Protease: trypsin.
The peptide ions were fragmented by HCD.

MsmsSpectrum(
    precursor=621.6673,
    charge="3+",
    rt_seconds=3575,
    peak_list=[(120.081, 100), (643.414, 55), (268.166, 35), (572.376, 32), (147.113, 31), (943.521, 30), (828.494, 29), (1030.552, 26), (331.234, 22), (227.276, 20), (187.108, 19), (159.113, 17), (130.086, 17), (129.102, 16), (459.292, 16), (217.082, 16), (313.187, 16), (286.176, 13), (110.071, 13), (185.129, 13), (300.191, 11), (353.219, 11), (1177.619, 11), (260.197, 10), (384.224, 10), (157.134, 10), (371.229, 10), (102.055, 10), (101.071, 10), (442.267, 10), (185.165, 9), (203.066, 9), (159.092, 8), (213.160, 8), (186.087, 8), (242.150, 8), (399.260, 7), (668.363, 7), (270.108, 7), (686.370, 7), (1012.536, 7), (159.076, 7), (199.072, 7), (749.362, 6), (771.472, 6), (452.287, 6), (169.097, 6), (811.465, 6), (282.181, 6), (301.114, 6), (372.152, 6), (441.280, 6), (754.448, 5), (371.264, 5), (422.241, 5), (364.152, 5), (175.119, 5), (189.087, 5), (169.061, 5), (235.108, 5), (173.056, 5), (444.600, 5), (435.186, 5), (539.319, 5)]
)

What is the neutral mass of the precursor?
Taking the proton mass 1.00728 off the m/z and then multiplying by 3 gives 1861.980 Da.

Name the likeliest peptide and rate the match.
- VSVLASEFSDGQALQALK, 99%

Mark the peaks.
101.071	immonium Q
102.055	immonium E
120.081	immonium F
129.102	y1-H2O
130.086	y1-NH3
147.113	y1
157.134	int LA-CO
159.076	int AS
159.113	a2
169.097	b2-H2O
173.056	int DG
185.129	int LA
185.165	int VL-CO
186.087	int GQ
187.108	b2
189.087	int SE-CO
199.072	int SE-H2O
203.066	int SD
213.160	int VL
217.082	int SE
235.108	int FS
242.150	int LQ
260.197	y2
268.166	b3-H2O
282.181	int SVL-H2O
286.176	b3
300.191	int SVL
301.114	int DGQ
313.187	int QAL
331.234	y3
364.152	int SEF
371.229	int SVLA
371.264	a4
372.152	int DGQA
384.224	int ALQA
399.260	b4
435.186	int ASEF
441.280	y4-H2O
442.267	y4-NH3
452.287	b5-H2O
459.292	y4
539.319	b6-H2O
572.376	y5
643.414	y6
668.363	b7-H2O
686.370	b7
754.448	y7-NH3
771.472	y7
811.465	y8-NH3
828.494	y8
943.521	y9
1012.536	y10-H2O
1030.552	y10
1177.619	y11

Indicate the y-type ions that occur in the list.
y1, y2, y3, y4, y5, y6, y7, y8, y9, y10 and y11.